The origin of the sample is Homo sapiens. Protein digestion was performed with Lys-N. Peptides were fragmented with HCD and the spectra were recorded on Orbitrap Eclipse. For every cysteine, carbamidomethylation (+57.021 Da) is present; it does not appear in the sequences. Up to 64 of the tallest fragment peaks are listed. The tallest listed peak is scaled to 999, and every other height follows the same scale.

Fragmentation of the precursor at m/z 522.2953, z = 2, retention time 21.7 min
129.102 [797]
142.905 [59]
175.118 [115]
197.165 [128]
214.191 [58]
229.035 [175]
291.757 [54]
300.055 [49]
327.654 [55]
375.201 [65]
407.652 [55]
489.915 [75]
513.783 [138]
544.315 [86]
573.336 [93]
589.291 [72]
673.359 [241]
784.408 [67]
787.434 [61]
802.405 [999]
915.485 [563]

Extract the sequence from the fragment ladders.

Precursor (2+) at m/z 522.2953: neutral mass 1042.576 Da.

y ions read from the C-terminal end; the starting point is water plus a proton (19.018):
y1 175.118: +156.100 = R
y ion 544.315: +369.197 = an unassigned stretch
y ion 673.359: +129.044 = E
y ion 802.405: +129.046 = E
y ion 915.485: +113.080 = L/I
From the last y ion up to MH+: 128.10 = K

These singly charged ions give only part of the sequence: KLEE[369.197 Da]R. Each L may be isoleucine.

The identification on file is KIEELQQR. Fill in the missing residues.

369.197 = LQQ (calculated 369.201)
The whole peptide comes to 1042.577 Da, against 1042.576 measured.

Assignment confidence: 99%
Ion assignments:
y1 175.118
a2 214.191
precursor-NH3++ 513.783
y4 544.315
y5 673.359
y6 802.405
y7 915.485